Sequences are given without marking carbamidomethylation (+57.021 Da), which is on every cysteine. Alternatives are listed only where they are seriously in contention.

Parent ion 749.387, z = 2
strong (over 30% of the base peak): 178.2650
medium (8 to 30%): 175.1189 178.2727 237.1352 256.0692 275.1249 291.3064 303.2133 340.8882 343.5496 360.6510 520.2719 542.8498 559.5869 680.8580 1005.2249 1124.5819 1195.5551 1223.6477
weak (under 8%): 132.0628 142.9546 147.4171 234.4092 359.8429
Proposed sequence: HHVLHDQNVDKR (probable, 90%)
Molecular formula: C63H100N24O19
Calculated mass: 1496.7597 Da
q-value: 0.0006
Observed mass: 1496.759 Da
Fragment matches: 275.1249 b2+ | 303.2133 y2+ | 680.8580 y11++ | 1223.6477 y10+ | 1195.5551 b10+ | 1124.5819 y9+ | 175.1189 y1+

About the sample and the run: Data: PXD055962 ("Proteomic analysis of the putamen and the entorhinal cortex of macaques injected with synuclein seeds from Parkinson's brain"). Sample details: organism: Papio (baboon). Peptides were produced with trypsin as the protease. Recorded with HCD fragmentation (instrument: Orbitrap Fusion Lumos).